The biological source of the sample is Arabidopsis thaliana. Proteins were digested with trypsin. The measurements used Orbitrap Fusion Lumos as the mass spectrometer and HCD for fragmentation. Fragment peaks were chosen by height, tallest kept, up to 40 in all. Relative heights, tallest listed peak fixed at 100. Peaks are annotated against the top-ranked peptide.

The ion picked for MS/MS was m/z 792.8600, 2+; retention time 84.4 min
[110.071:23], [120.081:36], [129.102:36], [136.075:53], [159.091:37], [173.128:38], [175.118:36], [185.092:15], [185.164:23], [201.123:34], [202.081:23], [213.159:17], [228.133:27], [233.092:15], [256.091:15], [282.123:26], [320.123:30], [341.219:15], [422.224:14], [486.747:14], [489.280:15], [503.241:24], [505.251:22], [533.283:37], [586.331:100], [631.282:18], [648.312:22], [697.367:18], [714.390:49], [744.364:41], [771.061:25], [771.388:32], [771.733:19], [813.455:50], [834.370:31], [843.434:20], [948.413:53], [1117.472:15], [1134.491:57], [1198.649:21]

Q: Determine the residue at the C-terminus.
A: Arginine [R].

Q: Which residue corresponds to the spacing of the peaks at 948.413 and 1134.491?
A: Gap of 186.078 observed, consistent with residue mass 186.079 for tryptophan (W).

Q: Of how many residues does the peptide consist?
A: 13 residues in total.

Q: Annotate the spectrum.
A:
175.118 → y(1) +R
533.283 → y(4) +WAT
648.312 → y(5) +D
834.370 → y(7) +AD
948.413 → y(8) +N
1134.491 → y(9) +W
631.282 → y(5)-NH3
1117.472 → y(9)-NH3
233.092 → b(2)-H2O
320.123 → b(3)-H2O
136.075 → imm Y
159.091 → imm W

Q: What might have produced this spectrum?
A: YSSLWNADDWATR [0.99]